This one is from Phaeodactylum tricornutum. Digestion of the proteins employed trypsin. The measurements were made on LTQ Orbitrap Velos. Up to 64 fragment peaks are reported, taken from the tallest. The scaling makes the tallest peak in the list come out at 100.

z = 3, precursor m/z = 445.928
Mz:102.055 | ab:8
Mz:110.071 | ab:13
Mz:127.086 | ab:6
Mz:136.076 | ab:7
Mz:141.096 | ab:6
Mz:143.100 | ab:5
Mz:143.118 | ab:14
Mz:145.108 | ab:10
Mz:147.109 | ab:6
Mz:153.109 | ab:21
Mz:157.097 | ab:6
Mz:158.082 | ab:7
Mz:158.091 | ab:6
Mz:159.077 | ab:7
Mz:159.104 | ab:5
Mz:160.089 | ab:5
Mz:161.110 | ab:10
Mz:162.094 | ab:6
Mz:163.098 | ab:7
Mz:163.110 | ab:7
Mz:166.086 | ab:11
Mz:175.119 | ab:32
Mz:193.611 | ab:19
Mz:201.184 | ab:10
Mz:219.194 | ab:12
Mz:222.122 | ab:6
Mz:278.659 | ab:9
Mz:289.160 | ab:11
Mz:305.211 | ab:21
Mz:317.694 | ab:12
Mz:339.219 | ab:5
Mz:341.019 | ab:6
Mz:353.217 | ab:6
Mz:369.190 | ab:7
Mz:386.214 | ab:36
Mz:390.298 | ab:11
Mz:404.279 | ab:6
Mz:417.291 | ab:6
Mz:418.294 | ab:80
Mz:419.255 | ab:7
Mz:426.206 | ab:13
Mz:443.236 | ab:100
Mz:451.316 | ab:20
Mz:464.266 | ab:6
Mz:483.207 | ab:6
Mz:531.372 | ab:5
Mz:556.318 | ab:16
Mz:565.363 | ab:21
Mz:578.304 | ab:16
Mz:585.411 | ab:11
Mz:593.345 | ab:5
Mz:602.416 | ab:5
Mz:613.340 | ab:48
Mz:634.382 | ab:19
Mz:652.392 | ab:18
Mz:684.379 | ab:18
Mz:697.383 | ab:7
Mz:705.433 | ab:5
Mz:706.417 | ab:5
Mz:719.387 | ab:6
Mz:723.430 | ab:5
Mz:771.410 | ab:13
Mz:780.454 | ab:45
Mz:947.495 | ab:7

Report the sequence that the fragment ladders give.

The neutral mass is 1334.762 Da for the 3+ precursor at m/z 445.928.

From the C-terminus, the y series, with water plus one proton (19.018) as its origin:
y1 451.316: +432.298 = K(+304.21)
y2 565.363: +114.047 = N
y3 652.392: +87.029 = S
y4 723.430: +71.038 = A
y5 780.454: +57.024 = G
The whole peptide (MH+) lies 555.32 above the last y ion, matching a gap that could be H + N, after taking off the terminal +304.21

The b series goes from the N-terminus, and its starting value is a proton (1.007):
b1 419.255: +418.248 = N with the terminal +304.21
b2 556.318: +137.063 = H
b3 613.340: +57.022 = G
b4 684.379: +71.039 = A
b5 771.410: +87.031 = S
The gap from the last b ion to the whole peptide (MH+, less water) is 546.35, which corresponds to a gap that could be K(+304.21) + N

With a calculated mass of 1334.752 Da, (itraq8)-NHGASNK(itraq8) is the matched peptide.

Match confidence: 0.99
Fragment assignments:
y(1)+ +K(itraq8) 451.316
y(2)+ +N 565.363
y(3)+ +S 652.392
y(4)+ +A 723.430
y(5)+ +G 780.454
b(1)+ +(itraq8)-N 419.255
b(2)+ +H 556.318
b(2)++ 278.659
b(3)+ +G 613.340
b(4)+ +A 684.379
b(5)+ +S 771.410
b(6)++ +N 443.236
y(3)-H2O+ 634.382
y(3)-H2O++ 317.694
y(4)-H2O+ 705.433
y(4)-NH3+ 706.417
y(4)-H2O++ 353.217
AS internal 159.077
Imm-H 110.071
intact tag 305.211